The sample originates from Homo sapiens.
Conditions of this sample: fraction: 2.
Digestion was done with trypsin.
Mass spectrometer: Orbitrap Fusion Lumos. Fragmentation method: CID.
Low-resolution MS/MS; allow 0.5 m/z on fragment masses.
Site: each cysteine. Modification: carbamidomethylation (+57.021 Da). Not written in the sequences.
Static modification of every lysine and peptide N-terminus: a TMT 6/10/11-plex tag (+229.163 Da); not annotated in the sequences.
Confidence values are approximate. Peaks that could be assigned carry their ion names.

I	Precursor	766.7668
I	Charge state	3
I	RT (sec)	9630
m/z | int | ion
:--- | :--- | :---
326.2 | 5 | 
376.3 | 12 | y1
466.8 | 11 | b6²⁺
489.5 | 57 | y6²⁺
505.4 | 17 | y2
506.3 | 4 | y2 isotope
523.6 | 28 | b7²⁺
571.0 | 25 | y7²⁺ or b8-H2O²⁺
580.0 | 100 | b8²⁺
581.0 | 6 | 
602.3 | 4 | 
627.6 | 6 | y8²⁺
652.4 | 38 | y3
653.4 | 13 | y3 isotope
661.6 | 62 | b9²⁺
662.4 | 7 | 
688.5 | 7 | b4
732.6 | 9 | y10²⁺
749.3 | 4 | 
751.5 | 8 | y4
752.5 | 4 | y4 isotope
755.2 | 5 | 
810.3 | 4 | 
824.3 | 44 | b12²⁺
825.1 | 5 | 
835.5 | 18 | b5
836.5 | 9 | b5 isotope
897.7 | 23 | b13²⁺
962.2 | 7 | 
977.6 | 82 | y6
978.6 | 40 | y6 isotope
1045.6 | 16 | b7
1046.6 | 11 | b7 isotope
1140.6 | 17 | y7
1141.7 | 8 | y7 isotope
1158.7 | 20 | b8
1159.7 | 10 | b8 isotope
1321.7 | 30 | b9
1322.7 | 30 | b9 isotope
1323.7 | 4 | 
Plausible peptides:
1. EMVVFPLLYPEVFEK | near certain, 99%
Calculated mass: 2297.2787 Da
Share of listed intensity explained: 94%
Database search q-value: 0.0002
Protein's organism: Homo sapiens
Observed mass: 2297.279 Da